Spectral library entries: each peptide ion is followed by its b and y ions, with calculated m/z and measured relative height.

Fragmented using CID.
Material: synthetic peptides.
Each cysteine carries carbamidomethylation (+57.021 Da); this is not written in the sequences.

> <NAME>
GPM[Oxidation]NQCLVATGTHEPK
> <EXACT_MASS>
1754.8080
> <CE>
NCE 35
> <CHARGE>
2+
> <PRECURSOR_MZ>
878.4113
m/z  Relative  annotation
302.12  2  b3
373.21  4  y3
416.16  5  b4
470.25  1  y9++
510.27  11  y4
526.79  12  y10++
544.22  9  b5
606.81  3  y11++
611.31  6  y5
668.34  38  y6
670.84  4  y12++
692.31  5  b13++
704.25  5  b6
727.86  14  y13++
756.83  17  b14++
769.38  56  y7
801.37  17  y14++
805.36  8  b15++
817.33  13  b7
840.42  100  y8
849.90  5  y15++
916.40  19  b8
939.49  41  y9
987.44  10  b9
1052.57  19  y10
1088.49  8  b10
1212.60  42  y11
1246.56  1  b12
1340.66  5  y12
1383.61  10  b13
1454.71  10  y13
1512.66  28  b14
1601.74  1  y14

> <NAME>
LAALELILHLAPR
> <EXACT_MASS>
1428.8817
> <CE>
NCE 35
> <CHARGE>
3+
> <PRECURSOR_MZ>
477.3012
m/z  Relative  annotation
185.13  7  b2
256.17  3  b3
272.17  1  y2
369.25  2  b4
410.26  2  y7++
456.29  2  y4
466.81  5  y8++
487.81  1  b9++
531.33  17  y9++
587.87  9  y10++
623.39  100  y11++
658.91  15  y12++

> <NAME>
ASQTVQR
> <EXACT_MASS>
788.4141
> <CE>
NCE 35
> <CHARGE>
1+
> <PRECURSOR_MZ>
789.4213
m/z  Relative  annotation
287.14  36  b3
303.18  46  y2
388.18  100  b4
402.25  93  y3
487.25  100  b5
503.29  86  y4
615.31  61  b6
631.35  79  y5
718.38  36  y6

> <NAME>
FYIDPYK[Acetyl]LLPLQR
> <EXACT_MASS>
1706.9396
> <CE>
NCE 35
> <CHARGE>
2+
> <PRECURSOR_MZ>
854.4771
m/z  Relative  annotation
303.18  2  y2
311.14  12  b2
424.22  2  b3
513.31  100  y4
539.25  10  b4
585.36  22  y9++
626.40  29  y5
642.87  6  y10++
699.41  9  y11++
739.48  22  y6
767.42  1  b12++
799.37  2  b6
909.59  8  y7
969.47  13  b7
1072.65  1  y8
1082.56  19  b8
1169.70  39  y9
1195.64  56  b9
1284.73  23  y10
1397.82  5  y11
1405.78  1  b11
1533.84  3  b12

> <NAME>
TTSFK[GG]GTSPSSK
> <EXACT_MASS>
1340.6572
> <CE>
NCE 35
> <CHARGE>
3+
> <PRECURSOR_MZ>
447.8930
m/z  Relative  annotation
147.11  1  y1
203.10  33  b2
209.62  5  y4++
234.14  1  y2
253.13  4  y5++
290.13  1  b3
303.66  5  y6++
321.18  2  y3
332.17  2  y7++
340.17  18  b5++
368.68  10  b6++
418.23  36  y4
419.21  23  b7++
453.24  13  y8++
462.72  4  b8++
505.26  27  y5
511.25  1  b9++
526.77  11  y9++
554.77  2  b10++
570.29  100  y10++
598.28  3  b11++
606.31  11  y6
620.81  13  y11++
663.33  25  y7
679.34  3  b5
736.36  2  b6
837.41  1  b7

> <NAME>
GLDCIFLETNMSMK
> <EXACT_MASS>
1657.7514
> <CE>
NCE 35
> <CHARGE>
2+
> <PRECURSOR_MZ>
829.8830
m/z  Relative  annotation
278.15  4  y2
365.19  19  y3
420.68  1  y7++
446.17  9  b4
477.23  4  y8++
496.23  11  y4
559.25  27  b5
607.30  3  y10++
610.27  30  y5
687.32  10  y11++
706.32  23  b6
711.32  56  y6
744.83  4  y12++
801.37  7  y13++
819.41  29  b7
840.36  59  y7
948.45  29  b8
953.44  53  y8
1049.50  14  b9
1100.51  100  y9
1163.54  7  b10
1213.60  14  y10
1294.58  16  b11
1373.63  3  y11
1381.61  7  b12
1512.65  7  b13

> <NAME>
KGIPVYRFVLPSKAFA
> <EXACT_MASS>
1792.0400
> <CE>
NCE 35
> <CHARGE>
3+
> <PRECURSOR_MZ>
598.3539
m/z  Relative  annotation
237.12  6  y2
299.21  10  b3
308.16  1  y3
310.67  2  y6++
367.22  1  y7++
407.75  2  b7++
436.26  1  y4
481.28  1  b8++
490.28  1  y9++
523.29  3  y5
530.82  17  b9++
568.33  12  y10++
587.36  18  b10++
620.34  24  y6
635.89  3  b11++
649.87  4  y11++
679.40  9  b12++
699.40  4  y12++
733.42  6  y7
743.45  15  b13++
747.93  100  y13++
778.97  19  b14++
804.47  14  y14++
814.49  1  b7
832.49  51  y8
852.50  2  b15++
979.56  2  y9
1060.63  2  b9
1173.71  4  b10

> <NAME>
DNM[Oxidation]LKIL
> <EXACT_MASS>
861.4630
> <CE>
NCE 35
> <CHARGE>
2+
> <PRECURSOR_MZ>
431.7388
m/z  Relative  annotation
132.10  20  y1
230.08  6  b2
245.19  40  y2
317.20  10  y5++
366.19  12  b6++
373.28  15  y3
374.23  10  y6++
377.11  14  b3
486.36  16  y4
490.20  28  b4
618.29  32  b5
633.40  14  y5
731.38  100  b6

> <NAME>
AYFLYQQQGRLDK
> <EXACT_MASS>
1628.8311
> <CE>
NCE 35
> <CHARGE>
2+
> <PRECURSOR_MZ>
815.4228
m/z  Relative  annotation
235.11  4  b2
262.14  5  y2
375.22  9  y3
382.18  42  b3
486.76  2  y8++
495.26  18  b4
531.32  8  y4
568.30  18  y9++
588.35  35  y5
624.84  23  y10++
628.31  5  b10++
658.32  12  b5
698.37  100  y11++
716.40  30  y6
742.37  4  b12++
779.90  16  y12++
786.38  9  b6
844.46  40  y7
914.44  7  b7
972.52  60  y8
1042.50  6  b8
1099.52  2  b9
1135.59  87  y9
1248.67  23  y10
1255.62  21  b10
1368.71  19  b11
1395.74  10  y11
1483.73  37  b12